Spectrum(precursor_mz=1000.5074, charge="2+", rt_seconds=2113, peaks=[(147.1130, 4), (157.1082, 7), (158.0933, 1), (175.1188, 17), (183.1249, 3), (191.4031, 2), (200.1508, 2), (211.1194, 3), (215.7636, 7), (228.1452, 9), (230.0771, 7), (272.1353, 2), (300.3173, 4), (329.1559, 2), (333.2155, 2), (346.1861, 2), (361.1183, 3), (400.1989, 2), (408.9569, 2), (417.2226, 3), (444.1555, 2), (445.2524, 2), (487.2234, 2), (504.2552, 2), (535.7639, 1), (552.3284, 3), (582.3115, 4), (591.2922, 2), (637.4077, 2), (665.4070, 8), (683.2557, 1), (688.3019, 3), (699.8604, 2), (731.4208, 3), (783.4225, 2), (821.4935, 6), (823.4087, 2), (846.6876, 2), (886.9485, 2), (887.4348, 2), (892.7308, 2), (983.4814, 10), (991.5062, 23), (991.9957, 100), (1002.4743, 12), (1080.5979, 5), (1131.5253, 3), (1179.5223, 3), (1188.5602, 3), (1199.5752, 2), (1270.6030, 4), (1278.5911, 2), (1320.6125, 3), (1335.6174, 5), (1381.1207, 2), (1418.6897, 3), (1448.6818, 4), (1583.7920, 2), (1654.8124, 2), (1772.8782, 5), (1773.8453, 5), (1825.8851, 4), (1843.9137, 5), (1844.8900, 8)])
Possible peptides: {"RAPQVIGVMQSQNSSAGNR": 0.99}
PTMs: none
Elemental formula: C80H138N30O28S
Intensity explained: 67%
Bond coverage: 12 of 18
Species: Mus musculus
Measured neutral mass: 1999.000 Da
Fragment annotation: parent-NH3^2 = 991.9957, parent-H2O^2 = 991.5062, y1 = 175.1188, b2 = 228.1452, b6 = 665.4070, y1-H2O = 157.1082, b8 = 821.4935, y18 = 1843.9137, y17 = 1772.8782, y13 = 1335.6174, b10 = 1080.5979, b18 = 1825.8851, y14 = 1448.6818, b2-NH3 = 211.1194, y11 = 1179.5223, b5 = 552.3284, y4 = 417.2226, y7-NH3 = 688.3019, y2-NH3 = 272.1353, y4-NH3 = 400.1989, a2 = 200.1508, b15 = 1583.7920, b16 = 1654.8124, y5 = 504.2552, y6 = 591.2922, y3-NH3 = 329.1559, y12 = 1278.5911, y5-NH3 = 487.2234, y17^2 = 886.9485, y3 = 346.1861, y1-NH3 = 158.0933

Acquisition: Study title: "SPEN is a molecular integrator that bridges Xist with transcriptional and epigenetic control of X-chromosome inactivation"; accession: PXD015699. The origin of the sample is Mus musculus. Sample conditions: material: nuclear extract; extract: GFP-trap immunoprecipitate. Protease used: trypsin. Setup: Q Exactive HF-X, HCD.